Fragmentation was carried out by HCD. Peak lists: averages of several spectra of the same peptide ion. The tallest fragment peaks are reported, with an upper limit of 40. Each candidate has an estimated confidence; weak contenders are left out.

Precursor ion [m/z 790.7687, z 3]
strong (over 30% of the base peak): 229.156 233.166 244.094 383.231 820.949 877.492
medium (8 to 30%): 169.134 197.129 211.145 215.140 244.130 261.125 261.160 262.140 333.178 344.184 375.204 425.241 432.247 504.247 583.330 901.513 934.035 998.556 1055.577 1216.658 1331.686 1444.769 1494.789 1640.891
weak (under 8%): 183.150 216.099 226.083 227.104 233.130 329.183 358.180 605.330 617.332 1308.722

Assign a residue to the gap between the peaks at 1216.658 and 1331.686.
The step is 115.028; aspartate (D) has residue mass 115.027 and matches it.

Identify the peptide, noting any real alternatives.
FINELLPVIDSLDRALEVADK [near certain]

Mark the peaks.
ion	m/z
y15^2+	820.949
a2	233.166
y16^2+	877.492
NE internal	244.094
y15	1640.891
y19^2+	1055.577
b2	261.160
y17^2+	934.035
y3	333.178
b4	504.247
PV internal	197.129
PV-CO internal	169.134
y2	262.140
y4	432.247
b3	375.204
PVID internal	425.241
y11	1216.658
y18^2+	998.556
y2-H2O	244.130
y12	1331.686
LP internal	211.145
y8	901.513
y13	1444.769
LP-CO internal	183.150
NE-H2O internal	226.083
b3-NH3	358.180
b5	617.332
NE-CO internal	216.099

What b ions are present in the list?
b2, b3, b4 and b5.